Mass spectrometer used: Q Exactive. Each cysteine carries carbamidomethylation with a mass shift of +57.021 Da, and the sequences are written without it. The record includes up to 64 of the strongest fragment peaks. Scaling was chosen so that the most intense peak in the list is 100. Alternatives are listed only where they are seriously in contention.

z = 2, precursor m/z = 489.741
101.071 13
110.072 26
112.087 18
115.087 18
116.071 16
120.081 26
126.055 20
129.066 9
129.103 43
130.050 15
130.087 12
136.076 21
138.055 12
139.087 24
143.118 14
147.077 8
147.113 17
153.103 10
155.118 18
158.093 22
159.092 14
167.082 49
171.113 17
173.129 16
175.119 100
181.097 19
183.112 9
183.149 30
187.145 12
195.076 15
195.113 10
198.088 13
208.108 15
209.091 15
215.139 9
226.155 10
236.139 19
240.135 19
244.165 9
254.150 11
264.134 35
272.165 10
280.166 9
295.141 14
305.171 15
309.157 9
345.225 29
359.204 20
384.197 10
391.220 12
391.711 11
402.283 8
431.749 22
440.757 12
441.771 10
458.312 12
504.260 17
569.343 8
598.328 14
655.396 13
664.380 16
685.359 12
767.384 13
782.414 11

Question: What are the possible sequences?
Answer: QPS[+79.9663]QLGLR - high, 99%

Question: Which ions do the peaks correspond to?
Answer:
ion	m/z
y1	175.119
y3	345.225
y4	458.312
y1-NH3	158.093
y5-NH3	569.343
y6-H3PO4	655.396
b2-H2O	208.108
b2-NH3	209.091
b3-H3PO4	295.141
a1	101.071
p-H3PO4²⁺	440.757
imm R-NH3	112.087

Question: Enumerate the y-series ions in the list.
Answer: y1, y3 and y4.